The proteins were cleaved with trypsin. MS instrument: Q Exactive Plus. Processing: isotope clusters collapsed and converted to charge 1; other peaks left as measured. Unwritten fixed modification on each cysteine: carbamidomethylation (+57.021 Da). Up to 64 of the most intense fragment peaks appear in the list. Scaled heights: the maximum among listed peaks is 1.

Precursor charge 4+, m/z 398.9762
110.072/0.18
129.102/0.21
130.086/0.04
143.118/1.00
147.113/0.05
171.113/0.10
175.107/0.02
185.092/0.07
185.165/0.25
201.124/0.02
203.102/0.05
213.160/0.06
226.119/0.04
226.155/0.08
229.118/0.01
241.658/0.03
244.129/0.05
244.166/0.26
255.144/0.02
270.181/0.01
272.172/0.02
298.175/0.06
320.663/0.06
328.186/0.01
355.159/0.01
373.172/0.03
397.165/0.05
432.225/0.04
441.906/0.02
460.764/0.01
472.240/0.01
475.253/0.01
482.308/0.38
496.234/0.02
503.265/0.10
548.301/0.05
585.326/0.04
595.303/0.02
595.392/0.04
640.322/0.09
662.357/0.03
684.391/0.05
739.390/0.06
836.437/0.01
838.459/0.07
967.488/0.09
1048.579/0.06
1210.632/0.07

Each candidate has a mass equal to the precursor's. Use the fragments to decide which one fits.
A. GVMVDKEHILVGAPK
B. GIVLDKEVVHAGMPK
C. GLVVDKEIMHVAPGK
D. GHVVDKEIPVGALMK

Option B: GIVLDKEVVHAGMPK. Series b and y, matched ions: 2 for A, 15 for B, 6 for C and 1 for D.

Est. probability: 99%
Fragment assignments: imm(H) 110.07; y1-H2O+ 129.10; y1-NH3+ 130.09; a2+ 143.12; y1+ 147.11; b2+ 171.11; int(IV-CO) 185.17; int(LD-CO) 201.12; int(IV) 213.16; y2-H2O+ 226.16; int(LD) 229.12; int(DK) 244.13; y2+ 244.17; b3+ 270.18; y6++ 320.66; int(VLD) 328.19; int(DKE-H2O) 355.16; int(DKE) 373.17; int(HAGM) 397.17; y4+ 432.23; y12+++ 441.91; int(DKEV) 472.24; y9-H2O++ 475.25; y5+ 503.27; y10++ 548.30; y6+ 640.32; y12++ 662.36; y7+ 739.39; y8+ 838.46; y9+ 967.49; y11+ 1210.63